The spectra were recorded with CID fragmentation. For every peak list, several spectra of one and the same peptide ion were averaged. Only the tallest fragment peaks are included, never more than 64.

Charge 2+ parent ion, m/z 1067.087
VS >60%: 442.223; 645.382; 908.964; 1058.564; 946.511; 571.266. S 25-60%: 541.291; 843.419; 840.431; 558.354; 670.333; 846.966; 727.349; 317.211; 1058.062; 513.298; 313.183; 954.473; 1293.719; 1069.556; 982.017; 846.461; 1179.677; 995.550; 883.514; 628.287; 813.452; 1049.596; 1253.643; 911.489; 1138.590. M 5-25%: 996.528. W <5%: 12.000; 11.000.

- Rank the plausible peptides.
  AVAAEVEGLNIANHVSQLIGK
Confidence: 99%

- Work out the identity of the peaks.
  313.183  b4
317.211  y3
442.223  b5
513.298  a6
541.291  b6
558.354  y5
645.382  y6
670.333  b7
727.349  b8
840.431  b9
843.419  b17-H2O^2
846.461  y16^2
846.966  y16^2 iso1
908.964  b18^2
946.511  y18^2
954.473  b10
982.017  y19^2
995.550  y9
1058.062  prec-H2O^2
1058.564  prec-NH3^2
1138.590  b12
1179.677  y11
1293.719  y12